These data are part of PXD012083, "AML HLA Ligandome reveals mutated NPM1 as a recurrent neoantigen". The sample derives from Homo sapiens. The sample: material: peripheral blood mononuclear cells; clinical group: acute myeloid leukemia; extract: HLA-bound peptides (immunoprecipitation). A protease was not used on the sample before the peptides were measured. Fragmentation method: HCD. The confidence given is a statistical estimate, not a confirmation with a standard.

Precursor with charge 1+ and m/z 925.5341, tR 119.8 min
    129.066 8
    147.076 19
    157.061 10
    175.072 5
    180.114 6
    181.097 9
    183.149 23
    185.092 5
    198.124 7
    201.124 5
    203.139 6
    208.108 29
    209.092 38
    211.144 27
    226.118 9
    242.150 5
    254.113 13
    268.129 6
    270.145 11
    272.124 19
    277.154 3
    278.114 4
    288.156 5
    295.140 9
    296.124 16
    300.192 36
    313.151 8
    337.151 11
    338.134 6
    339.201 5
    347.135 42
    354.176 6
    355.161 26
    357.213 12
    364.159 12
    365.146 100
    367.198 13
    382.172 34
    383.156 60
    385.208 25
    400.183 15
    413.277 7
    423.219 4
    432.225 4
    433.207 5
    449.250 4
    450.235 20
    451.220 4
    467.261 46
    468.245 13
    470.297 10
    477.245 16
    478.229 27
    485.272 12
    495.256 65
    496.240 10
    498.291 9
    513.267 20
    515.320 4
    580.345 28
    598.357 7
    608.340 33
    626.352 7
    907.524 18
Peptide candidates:
* QPSSLLPLA: very high, 99%
Modifications: none
Formula: C42H72N10O13
Precursor error: -1.3 ppm
Intensity explained: 40%
Bond coverage: 6 of 8
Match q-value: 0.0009
Residues the ladder does not order: Q1-P2, L8-A9
Annotated peaks: 495.256: b5-H2O; 383.156: b4-NH3; 300.192: y3; 382.172: b4-H2O; 608.340: b6-H2O; 385.208: PSSL internal; 513.267: b5; 272.124: PSS internal; 907.524: precursor-H2O; 400.183: b4; 254.113: PSS-H2O internal; 485.272: a5; 270.145: SSL-H2O internal; 496.240: b5-NH3; 226.118: b2; 498.291: PSSLL internal; 313.151: b3; 598.357: a6; 626.352: b6; 413.277: y4; 198.124: a2; 203.139: y2; 288.156: SSL internal